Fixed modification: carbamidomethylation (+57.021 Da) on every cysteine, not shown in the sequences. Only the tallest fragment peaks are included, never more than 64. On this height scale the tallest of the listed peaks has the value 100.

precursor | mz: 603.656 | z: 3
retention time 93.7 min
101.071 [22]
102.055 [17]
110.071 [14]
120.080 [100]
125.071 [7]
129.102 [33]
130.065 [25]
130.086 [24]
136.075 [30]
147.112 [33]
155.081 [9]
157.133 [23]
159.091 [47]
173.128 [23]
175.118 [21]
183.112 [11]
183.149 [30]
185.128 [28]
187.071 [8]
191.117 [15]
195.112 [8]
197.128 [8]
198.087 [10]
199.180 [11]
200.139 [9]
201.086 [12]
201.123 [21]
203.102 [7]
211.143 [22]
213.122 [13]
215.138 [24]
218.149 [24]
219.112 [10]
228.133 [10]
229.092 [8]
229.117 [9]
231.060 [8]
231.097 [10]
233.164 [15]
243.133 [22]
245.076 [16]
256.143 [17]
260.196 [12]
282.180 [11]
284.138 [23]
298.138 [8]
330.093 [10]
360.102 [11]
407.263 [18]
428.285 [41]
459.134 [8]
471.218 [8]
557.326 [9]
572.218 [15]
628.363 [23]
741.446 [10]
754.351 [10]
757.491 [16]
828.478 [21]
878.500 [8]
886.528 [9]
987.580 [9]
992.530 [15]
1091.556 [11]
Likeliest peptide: LENNPWVQSLAEPLAK 99%
Modifications: none
Intensity explained: 37%
Bond coverage: 10 of 15
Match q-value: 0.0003
Residues the ladder does not order: L1-E2, P5-W6, V7-Q8, P13-L14
Peak labels: 147.112: y1, 218.149: y2, 428.285: y4, 557.326: y5, 628.363: y6, 741.446: y7, 828.478: y8, 243.133: b2, 471.218: b4, 754.351: b6, 129.102: y1-H2O, 130.086: y1-NH3, 200.139: y2-H2O, 201.123: y2-NH3, 215.138: a2, 282.180: internal PLA, 298.138: internal AEP, 101.071: immonium Q, 102.055: immonium E, 159.091: immonium W

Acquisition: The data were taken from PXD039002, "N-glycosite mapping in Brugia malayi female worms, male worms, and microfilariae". Species: Brugia malayi. Sample details: material: microfilariae; time: microfilariae; treatment: PNGase F deglycosylation in 18O water; extract: total tryptic peptides (no enrichment). For digestion, trypsin was used. The peptide ions were fragmented by HCD; the mass spectrometer was Q Exactive.